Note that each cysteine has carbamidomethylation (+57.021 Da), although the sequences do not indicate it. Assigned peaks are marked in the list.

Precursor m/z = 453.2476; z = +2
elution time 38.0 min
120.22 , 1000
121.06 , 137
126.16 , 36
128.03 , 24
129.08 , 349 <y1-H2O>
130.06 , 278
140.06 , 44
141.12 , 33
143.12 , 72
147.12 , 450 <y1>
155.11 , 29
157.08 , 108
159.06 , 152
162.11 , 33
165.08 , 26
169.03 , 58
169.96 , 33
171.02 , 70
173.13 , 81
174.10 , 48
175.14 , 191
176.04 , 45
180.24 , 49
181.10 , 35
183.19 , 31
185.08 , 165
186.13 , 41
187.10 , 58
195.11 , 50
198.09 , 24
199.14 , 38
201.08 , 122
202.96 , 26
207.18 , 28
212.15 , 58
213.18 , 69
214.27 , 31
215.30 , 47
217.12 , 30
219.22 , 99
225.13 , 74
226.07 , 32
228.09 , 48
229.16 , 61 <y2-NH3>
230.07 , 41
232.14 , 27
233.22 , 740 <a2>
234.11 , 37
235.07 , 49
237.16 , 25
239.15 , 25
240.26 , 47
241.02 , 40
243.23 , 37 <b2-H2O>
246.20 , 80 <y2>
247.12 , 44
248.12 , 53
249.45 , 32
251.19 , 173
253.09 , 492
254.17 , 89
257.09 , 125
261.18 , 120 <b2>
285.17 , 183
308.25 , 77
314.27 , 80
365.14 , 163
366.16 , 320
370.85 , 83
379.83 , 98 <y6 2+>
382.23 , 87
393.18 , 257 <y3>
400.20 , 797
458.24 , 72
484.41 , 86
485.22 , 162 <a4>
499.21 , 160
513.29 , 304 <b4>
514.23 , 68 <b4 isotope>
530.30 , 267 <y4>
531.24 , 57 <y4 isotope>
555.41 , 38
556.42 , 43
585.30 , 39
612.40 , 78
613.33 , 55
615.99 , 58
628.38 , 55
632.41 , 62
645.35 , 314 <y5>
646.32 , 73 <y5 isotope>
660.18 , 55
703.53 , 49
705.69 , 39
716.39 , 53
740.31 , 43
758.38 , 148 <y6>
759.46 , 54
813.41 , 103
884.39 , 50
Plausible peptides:
#1 FLDHFVK (99%)
Modifications: none; Theoretical neutral mass: 904.4807 Da; Cleavages seen: 6 of 6; Protein: Alanine--tRNA ligase (alaS, A0QWQ4); Protein's organism: Mycolicibacterium smegmatis; Observed mass: 904.481 Da; Residues the ladder does not order: none

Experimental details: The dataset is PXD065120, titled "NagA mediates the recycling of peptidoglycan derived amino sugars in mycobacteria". organism=Mycolicibacterium smegmatis. Experimental condition: material: whole cells; medium: Middlebrook 7H9; time: mid-exponential phase (OD600 0.8); genotype: wild type. Protease used: trypsin. Instrument of acquisition: Orbitrap Fusion. Fragments were measured at unit resolution, so match them within 0.5 m/z.